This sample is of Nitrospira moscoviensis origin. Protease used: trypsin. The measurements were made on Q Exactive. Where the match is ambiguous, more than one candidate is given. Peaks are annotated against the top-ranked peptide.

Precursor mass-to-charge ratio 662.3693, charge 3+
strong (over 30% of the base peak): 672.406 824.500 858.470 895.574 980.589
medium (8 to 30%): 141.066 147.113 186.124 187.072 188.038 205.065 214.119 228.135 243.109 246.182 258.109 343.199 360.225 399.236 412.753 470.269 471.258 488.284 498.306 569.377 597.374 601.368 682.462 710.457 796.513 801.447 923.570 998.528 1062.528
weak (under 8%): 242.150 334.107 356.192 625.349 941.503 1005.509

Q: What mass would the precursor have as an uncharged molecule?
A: 1984.086 Da; that is (m/z − 1.00728) times 3.

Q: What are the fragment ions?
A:
y1	147.113
internal NV-CO	186.124
internal GE	187.072
internal GM(+15.99)	205.065
internal NV	214.119
internal LN	228.135
internal IQ	242.150
internal QN	243.109
y2	246.182
internal GEA	258.109
internal M(+15.99)GE	334.107
y3-NH3	343.199
internal IQN	356.192
y3	360.225
b3	399.236
b7++	412.753
y4-NH3	471.258
y4	488.284
b4	498.306
a5	569.377
b5	597.374
y5	601.368
y6	672.406
a6	682.462
b6	710.457
y7	801.447
b7	824.500
y8	858.470
a8	895.574
b8	923.570
y9-CH4SO	941.503
b9	980.589
y10-CH4SO	998.528
y9	1005.509
y10	1062.528

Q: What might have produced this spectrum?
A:
- LERVVLNVGM(+15.99)GEAIQNVK, 0.99

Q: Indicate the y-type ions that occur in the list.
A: y1, y2, y3, y4, y5, y6, y7, y8, y9 and y10.